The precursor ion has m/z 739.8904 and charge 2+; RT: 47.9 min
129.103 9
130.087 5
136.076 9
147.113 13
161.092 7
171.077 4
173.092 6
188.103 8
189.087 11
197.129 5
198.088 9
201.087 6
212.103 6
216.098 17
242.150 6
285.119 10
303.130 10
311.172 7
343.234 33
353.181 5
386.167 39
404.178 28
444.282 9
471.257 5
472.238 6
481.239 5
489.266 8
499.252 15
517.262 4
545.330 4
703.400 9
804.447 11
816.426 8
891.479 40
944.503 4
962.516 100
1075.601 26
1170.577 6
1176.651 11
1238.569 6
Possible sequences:
1. TSNTIASTSATTPVK - 0.99
Theoretical neutral mass: 1477.7624 Da | Bonds covered: 11 of 14 | Order not fixed by the main ion series: T1-S2, S9-A10, P13-V14
Peak identities:
y1-18: 129.103
y1-17: 130.087
y1: 147.113
a2: 161.092
b2-18: 171.077
AT internal: 173.092
NT-28 internal: 188.103
b2: 189.087
PV internal: 197.129
NT-18 internal: 198.088
NT internal: 216.098
b3-18: 285.119
b3: 303.130
y3: 343.234
b4-18: 386.167
b4: 404.178
y4: 444.282
a5: 489.266
b5-18: 499.252
b5: 517.262
y5: 545.330
y7: 703.400
y8: 804.447
y9: 891.479
y10-18: 944.503
y10: 962.516
y11: 1075.601
y12: 1176.651

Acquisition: The sample under study is from Homo sapiens. Fragmentation technique: HCD.